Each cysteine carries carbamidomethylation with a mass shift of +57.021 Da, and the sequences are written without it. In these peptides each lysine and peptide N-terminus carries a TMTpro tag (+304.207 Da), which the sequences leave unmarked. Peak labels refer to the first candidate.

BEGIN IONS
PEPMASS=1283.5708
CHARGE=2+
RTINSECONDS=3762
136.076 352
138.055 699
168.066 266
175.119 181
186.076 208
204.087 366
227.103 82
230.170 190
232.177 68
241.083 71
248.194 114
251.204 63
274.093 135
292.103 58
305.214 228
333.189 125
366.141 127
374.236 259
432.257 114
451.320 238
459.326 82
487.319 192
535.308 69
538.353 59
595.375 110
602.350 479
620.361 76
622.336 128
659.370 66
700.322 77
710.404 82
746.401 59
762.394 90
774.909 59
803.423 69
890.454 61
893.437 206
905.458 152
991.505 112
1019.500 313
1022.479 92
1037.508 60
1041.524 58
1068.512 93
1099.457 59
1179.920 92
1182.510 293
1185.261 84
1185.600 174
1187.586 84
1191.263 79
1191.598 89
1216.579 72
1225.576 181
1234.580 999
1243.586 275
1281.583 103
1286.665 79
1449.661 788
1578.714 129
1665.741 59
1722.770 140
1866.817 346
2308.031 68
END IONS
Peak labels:
- y1, 175.12
- y3, 333.19
- y4, 432.26
- y7, 762.39
- y8, 893.44
- y9, 1022.48
- y10, 1182.51
- y11, 1281.58
- y13, 1449.66
- y14, 1578.71
- y15, 1665.74
- y16, 1722.77
- y18, 1866.82
- b3, 700.32
- b2-H3PO4, 487.32
- b3-H3PO4, 602.35
- b4-H3PO4, 659.37
- b5-H3PO4, 746.40
- b6-H3PO4, 803.42
- b7-H3PO4, 890.45
- b8-H3PO4, 1019.50
- b8-H2O, 1099.46
- b10-H3PO4, 1187.59
- b11-H3PO4, 1286.67
- p-H3PO4^2+, 1234.58
- internal EP, 227.10
- cleaved tag, 305.21
Top hit: S[Phospho]LDGSGSEPAVCEMCGIVGTR, 0.99
From protein: Lethal(3)malignant brain tumor-like protein 2 (L3MBTL2, Q969R5); Neutral mass: 2565.127 Da

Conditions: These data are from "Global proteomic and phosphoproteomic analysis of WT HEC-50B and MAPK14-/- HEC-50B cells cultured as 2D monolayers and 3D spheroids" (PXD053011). organism=Homo sapiens. Conditions of this sample: strain: HEC-50B; material: cells; time: 12 days culture; extract: phosphopeptides (Fe-NTA enrichment); mixed conditions: wild type and MAPK14 knockout, 2D monolayer and 3D spheroid; fraction: 1. For digestion, trypsin was used. Instrument used: Orbitrap Exploris 480. Fragmentation used: HCD.